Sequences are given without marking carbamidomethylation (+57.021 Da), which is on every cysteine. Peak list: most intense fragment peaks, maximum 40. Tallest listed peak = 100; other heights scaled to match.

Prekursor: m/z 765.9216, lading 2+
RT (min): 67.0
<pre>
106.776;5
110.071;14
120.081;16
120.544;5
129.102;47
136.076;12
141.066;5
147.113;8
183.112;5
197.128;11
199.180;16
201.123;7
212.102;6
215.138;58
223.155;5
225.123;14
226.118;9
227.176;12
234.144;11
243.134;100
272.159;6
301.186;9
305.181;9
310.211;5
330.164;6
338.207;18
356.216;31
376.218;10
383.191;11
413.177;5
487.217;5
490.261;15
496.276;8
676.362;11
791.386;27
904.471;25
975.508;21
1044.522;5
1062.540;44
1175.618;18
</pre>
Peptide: ELLLSAIDSVNAASK
Match confidence: 99%
Calculated monoisotopic mass: 1529.8301 Da
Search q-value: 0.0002
Organism: Mus musculus
Neutral mass: 1529.829 Da
Peak labels: 129.10 = y1-18; 147.11 = y1; 183.11 = int LS-18; 199.18 = int LL-28; 201.12 = int LS; 215.14 = a2; 225.12 = b2-18; 227.18 = int LL; 234.14 = y2; 243.13 = b2; 272.16 = int LSA; 305.18 = y3; 338.21 = b3-18; 356.22 = b3; 376.22 = y4; 490.26 = y5; 676.36 = y7; 791.39 = y8; 904.47 = y9; 975.51 = y10; 1044.52 = y11-18; 1062.54 = y11; 1175.62 = y12

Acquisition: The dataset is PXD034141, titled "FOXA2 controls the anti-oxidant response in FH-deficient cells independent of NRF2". The specimen is from Mus musculus. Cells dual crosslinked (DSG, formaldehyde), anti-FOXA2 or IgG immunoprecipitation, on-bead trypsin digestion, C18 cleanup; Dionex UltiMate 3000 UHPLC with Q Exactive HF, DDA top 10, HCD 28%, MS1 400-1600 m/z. The sample: strain: Fh1-/- clone 1 cell line; material: cells; genotype: Fh1 knockout; time: 48 hours culture; extract: RIME immunoprecipitation, on-bead tryptic digest. Cleavage enzyme: trypsin. Note that the data were acquired on Q Exactive HF with HCD fragmentation.